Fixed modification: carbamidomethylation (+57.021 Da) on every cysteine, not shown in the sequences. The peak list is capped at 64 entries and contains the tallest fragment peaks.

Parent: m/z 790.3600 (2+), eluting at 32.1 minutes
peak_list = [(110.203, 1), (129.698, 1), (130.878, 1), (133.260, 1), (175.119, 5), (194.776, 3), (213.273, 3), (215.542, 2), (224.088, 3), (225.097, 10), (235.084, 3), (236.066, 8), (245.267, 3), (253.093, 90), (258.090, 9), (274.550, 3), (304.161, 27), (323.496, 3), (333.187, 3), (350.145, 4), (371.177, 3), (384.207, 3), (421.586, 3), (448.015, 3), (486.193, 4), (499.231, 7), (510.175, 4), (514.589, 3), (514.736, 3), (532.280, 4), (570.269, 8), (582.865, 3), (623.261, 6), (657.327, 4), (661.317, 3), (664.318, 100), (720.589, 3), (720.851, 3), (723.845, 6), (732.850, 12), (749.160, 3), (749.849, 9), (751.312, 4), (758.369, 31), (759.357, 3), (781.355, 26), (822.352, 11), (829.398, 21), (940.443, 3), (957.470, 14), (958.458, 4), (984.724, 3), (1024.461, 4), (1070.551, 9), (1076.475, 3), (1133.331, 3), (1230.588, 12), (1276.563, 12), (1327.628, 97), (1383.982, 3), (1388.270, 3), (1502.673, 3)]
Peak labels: 175.119 -> y1 +R, 304.161 -> y2 +E, 532.280 -> y4 +LD, 661.317 -> y5 +E, 758.369 -> y6 +P, 829.398 -> y7 +A, 957.470 -> y8 +Q, 1070.551 -> y9 +L, 1230.588 -> y10 +C, 1327.628 -> y11 +P, 664.318 -> y11^2, 732.850 -> y12^2 +H, 253.093 -> b2 +DH, 350.145 -> b3 +P, 510.175 -> b4 +C, 623.261 -> b5 +L, 751.312 -> b6 +Q, 822.352 -> b7 +A, 1276.563 -> b11, 371.177 -> y6-NH3^2, 940.443 -> y8-NH3, 723.845 -> y12-H2O^2, 235.084 -> b2-H2O, 225.097 -> a2, 781.355 -> precursor-H2O^2, 258.090 -> internal PC, 499.231 -> internal PCLQ, 570.269 -> internal PCLQA
Putative peptide: DHPCLQAPELDER (high, 99%)
Modifications: only the fixed ones | Formula: C65H102N20O24S | Calculated mass: 1578.7097 Da | Error: -2.7 ppm | Explained intensity: 83% | Precursor neutral mass: 1578.705 Da | Residues whose order the peaks leave open: L10-D11

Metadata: Sample details: run type: standard. Peptide fragmentation: HCD. Sample: chemically synthesised peptides.